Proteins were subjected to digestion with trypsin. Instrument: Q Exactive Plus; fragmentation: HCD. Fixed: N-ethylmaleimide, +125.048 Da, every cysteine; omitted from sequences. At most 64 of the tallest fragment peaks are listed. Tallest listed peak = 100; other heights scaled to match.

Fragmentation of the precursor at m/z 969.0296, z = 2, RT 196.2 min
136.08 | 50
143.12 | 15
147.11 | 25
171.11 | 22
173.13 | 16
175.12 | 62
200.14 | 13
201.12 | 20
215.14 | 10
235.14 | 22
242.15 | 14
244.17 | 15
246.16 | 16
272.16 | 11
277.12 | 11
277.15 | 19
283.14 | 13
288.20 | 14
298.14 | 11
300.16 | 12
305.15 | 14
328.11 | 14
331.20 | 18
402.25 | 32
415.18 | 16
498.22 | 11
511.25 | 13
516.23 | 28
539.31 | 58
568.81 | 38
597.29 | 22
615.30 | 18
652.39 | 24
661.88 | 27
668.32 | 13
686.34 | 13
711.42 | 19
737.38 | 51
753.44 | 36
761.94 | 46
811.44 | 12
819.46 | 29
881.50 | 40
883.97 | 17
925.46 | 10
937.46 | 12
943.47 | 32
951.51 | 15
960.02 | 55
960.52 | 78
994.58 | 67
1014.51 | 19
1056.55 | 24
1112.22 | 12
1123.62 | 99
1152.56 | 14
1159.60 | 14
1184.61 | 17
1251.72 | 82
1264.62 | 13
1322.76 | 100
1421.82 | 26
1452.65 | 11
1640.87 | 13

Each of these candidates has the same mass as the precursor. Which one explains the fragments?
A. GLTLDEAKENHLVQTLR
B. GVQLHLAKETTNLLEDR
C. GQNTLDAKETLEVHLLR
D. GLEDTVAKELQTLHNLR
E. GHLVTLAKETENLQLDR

D (GLEDTVAKELQTLHNLR). Matches among the b and y ions: 5 for A, 2 for B, 3 for C, 26 for D and 1 for E.

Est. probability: 0.99
What each peak is: 1322.76 = y11, 1123.62 = y9, 1251.72 = y10, 960.52 = p-NH3(2+), 994.58 = y8, 175.12 = y1, 539.31 = y4, 960.02 = p-H2O(2+), 761.94 = y13(2+), 881.50 = y7, 753.44 = y6, 943.47 = b9, 402.25 = y3, 819.46 = y14(2+), 516.23 = b5, 661.88 = y11(2+), 1421.82 = y12, 1056.55 = b10, 652.39 = y5, 171.11 = b2, 597.29 = b6-H2O, 201.12 = internal TV, 711.42 = y12(2+), 615.30 = b6, 883.97 = y15(2+), 1184.61 = b11, 415.18 = b4, 173.13 = internal TV-CO, 143.12 = a2, 242.15 = internal LQ, 288.20 = y2, 200.14 = internal AK, 686.34 = b7, 668.32 = b7-H2O, 300.16 = b3, 272.16 = a3, 498.22 = b5-H2O, 925.46 = b9-H2O, 215.14 = internal TL